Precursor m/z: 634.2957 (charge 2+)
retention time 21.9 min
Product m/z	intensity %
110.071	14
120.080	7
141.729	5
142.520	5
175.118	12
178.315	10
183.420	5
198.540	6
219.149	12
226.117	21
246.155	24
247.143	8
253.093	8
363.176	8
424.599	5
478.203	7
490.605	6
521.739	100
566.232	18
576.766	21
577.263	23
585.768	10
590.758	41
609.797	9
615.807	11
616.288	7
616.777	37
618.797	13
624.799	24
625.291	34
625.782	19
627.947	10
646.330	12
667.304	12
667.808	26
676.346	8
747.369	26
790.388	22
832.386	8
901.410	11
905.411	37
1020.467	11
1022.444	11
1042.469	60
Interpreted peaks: 175.118 is y1 +R, 246.155 is y2 +A, 676.346 is y6, 790.388 is y7 +N, 905.411 is y8 +D, 1042.469 is y9 +H, 521.739 is y9 2+, 585.768 is y10 2+ +Q, 226.117 is b2 +PQ, 363.176 is b3 +H, 478.203 is b4 +D, 576.766 is y10-H2O 2+, 625.291 is precursor-H2O 2+, 625.782 is precursor-NH3 2+, 253.093 is internal-HD, 110.071 is H immonium, 577.263 is y10-H2O 2+ iso1
Best hit: PQHDNVMAEAR
Probability correct: 0.99
Chemical formula: C51H82N18O18S
Theoretical neutral mass: 1266.5775 Da
Intensity explained: 55%
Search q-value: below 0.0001
Neutral mass: 1266.577 Da
Residues whose order the peaks leave open: V6-E9

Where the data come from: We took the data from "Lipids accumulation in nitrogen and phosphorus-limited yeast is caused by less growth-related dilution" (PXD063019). The study covers Yarrowia lipolytica and Rhodotorula toruloides. Experimental condition: strain: IFO0880; material: cells; method: label-free data-dependent acquisition, Orbitrap Fusion Lumos. Protease used: trypsin. The method of fragmentation was HCD.